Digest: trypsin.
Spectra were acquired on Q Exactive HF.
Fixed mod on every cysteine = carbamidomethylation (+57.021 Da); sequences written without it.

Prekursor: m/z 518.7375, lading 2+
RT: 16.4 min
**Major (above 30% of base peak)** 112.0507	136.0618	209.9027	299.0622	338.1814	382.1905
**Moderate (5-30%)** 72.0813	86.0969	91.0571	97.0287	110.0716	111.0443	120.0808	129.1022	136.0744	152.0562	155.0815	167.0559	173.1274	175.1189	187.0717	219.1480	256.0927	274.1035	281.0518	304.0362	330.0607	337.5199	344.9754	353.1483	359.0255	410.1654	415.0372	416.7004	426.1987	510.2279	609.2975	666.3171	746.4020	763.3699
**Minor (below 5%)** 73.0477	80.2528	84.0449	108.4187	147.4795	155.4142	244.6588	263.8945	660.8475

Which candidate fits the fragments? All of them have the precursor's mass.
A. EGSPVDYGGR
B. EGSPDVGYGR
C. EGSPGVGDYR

Select C (EGSPGVGDYR).

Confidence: 99%
What each peak is: 338.1814 (y(2)), 382.1905 (y(7) 2+), 666.3171 (y(6)), 510.2279 (y(4)), 763.3699 (y(7)), 609.2975 (y(5)), 426.1987 (internal PGVGD), 72.0813 (imm(V)), 410.1654 (b(5)-H2O), 187.0717 (b(2)), 175.1189 (y(1)), 256.0927 (b(3)-H2O), 136.0744 (imm(Y)), 274.1035 (b(3)), 353.1483 (b(4)-H2O), 416.7004 (y(8)-H2O 2+), 84.0449 (imm(E-H2O))